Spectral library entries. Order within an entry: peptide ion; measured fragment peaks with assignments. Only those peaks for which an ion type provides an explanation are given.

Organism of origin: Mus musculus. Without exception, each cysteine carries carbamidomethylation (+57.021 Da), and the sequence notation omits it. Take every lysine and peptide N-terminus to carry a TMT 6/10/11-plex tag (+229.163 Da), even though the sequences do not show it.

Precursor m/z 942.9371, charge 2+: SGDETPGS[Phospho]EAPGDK
226.119 -> I=3 = int(APG); 230.171 -> I=100 = whole tag; 270.109 -> I=6 = int(PGD); 289.208 -> I=6 = a1; 317.203 -> I=10 = b1; 374.224 -> I=5 = b2; 376.276 -> I=74 = y1; 489.252 -> I=81 = b3; 491.304 -> I=7 = y2; 548.327 -> I=5 = y3
590.299 -> I=18 = a4; 618.295 -> I=39 = b4; 645.378 -> I=78 = y4; 691.348 -> I=20 = a5; 701.332 -> I=16 = b5-H2O; 716.416 -> I=18 = y5; 719.343 -> I=31 = b5; 845.460 -> I=4 = y6; 873.418 -> I=5 = b7; 893.949 -> I=13 = prec-H3PO4²⁺
971.502 -> I=4 = y8-H3PO4; 1068.555 -> I=13 = y9-H3PO4; 1071.482 -> I=14 = b9-H3PO4; 1142.521 -> I=8 = b10-H3PO4; 1411.618 -> I=4 = b13-H3PO4
Estimated confidence: very high